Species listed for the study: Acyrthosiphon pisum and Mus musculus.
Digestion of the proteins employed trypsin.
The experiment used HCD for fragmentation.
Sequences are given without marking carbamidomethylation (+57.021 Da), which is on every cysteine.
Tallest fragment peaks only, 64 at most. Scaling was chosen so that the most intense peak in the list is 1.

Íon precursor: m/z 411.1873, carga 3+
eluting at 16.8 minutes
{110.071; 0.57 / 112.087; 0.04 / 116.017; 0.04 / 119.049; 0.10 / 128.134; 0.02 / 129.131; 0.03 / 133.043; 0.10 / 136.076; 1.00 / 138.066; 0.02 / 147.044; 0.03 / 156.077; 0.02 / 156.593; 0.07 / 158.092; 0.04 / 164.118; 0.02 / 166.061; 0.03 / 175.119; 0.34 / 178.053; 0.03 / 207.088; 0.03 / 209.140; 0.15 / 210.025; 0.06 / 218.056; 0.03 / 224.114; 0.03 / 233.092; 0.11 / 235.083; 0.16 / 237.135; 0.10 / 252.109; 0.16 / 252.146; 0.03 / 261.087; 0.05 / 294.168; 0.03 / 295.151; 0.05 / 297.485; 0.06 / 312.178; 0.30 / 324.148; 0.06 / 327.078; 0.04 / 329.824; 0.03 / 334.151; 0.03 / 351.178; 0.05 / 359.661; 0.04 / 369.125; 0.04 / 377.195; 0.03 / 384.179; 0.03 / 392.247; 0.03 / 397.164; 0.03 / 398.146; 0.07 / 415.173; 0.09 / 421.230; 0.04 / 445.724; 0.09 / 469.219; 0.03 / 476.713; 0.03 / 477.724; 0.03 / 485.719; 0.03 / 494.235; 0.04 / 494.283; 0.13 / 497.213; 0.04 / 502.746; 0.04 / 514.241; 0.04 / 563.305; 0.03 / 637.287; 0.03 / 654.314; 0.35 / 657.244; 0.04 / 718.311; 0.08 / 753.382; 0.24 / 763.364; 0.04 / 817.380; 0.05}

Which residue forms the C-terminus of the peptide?
It is arginine (R).

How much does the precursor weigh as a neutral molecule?
It is 1230.540 Da, since (m/z − 1.00728) × 3 gives that value.

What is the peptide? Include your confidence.
1) YNHVCM(ox)VHR 99%

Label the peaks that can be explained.
110.071 [immonium H] | 112.087 [immonium R-NH3] | 133.043 [immonium C(cam)] | 136.076 [immonium Y] | 156.593 [y2(2+)] | 158.092 [y1-NH3] | 175.119 [y1] | 209.140 [HV-CO internal] | 224.114 [NH-CO internal] | 237.135 [HV internal] | 252.109 [NH internal] | 261.087 [b2-NH3] | 294.168 [y2-H2O] | 295.151 [y2-NH3] | 312.178 [y2] | 351.178 [NHV internal] | 359.661 [y5(2+)] | 397.164 [b3-H2O] | 398.146 [b3-NH3] | 415.173 [b3] | 445.724 [y7-CH4SO(2+)] | 477.724 [y7(2+)] | 494.283 [y4-CH4SO] | 497.213 [b4-NH3] | 514.241 [b4] | 654.314 [y5-CH4SO] | 657.244 [b5-NH3] | 718.311 [y5] | 753.382 [y6-CH4SO] | 817.380 [y6]

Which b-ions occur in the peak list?
b3 and b4.

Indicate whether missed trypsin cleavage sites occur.
None present.

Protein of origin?
Tryptophan 2,3-dioxygenase (Tdo2, P48776, Mus musculus), residues 326 to 334.

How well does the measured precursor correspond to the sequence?
The calculated m/z equals 411.1868; accordingly, the error equals +1.2 ppm.